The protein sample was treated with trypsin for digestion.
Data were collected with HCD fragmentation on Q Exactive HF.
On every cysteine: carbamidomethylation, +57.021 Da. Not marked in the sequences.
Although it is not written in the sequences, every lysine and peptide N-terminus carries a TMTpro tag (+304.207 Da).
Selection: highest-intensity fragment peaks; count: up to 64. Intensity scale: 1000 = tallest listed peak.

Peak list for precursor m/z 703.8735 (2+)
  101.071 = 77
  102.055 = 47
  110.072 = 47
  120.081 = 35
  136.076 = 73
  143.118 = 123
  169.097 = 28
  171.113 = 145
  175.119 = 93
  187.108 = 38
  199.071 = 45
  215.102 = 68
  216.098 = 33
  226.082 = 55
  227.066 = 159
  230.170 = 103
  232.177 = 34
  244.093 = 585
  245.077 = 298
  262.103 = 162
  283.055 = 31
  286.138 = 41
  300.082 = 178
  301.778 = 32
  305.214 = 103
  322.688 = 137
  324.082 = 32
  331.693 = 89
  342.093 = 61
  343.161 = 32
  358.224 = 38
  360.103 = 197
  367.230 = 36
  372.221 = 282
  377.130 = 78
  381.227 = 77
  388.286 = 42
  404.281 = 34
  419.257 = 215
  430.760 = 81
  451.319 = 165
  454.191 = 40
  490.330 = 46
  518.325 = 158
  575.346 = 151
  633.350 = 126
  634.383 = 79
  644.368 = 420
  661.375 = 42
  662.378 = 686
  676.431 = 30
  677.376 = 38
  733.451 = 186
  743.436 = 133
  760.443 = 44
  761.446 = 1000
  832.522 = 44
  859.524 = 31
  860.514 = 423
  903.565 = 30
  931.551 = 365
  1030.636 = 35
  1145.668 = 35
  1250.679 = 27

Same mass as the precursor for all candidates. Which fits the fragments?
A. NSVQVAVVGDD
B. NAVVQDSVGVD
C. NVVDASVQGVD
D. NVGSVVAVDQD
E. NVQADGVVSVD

Which one? D, NVGSVVAVDQD. Matched b and y ions: 1 for A, 1 for B, 2 for C, 9 for D and 2 for E.

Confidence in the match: confident, 99%
What each peak is:
101.071 immonium Q
143.118 int(VA-CO)
169.097 int(SV-H2O)
171.113 int(VA)
187.108 int(SV)
215.102 int(VD)
244.093 y2-H2O
245.077 y2-NH3
262.103 y2
286.138 int(AVD)
305.214 whole tag
343.161 int(VDQ)
360.103 y3-NH3
377.130 y3
419.257 b1
490.330 a2
518.325 b2
575.346 b3
634.383 a4
644.368 b4-H2O
662.378 b4
733.451 a5
743.436 b5-H2O
761.446 b5
832.522 a6
860.514 b6
931.551 b7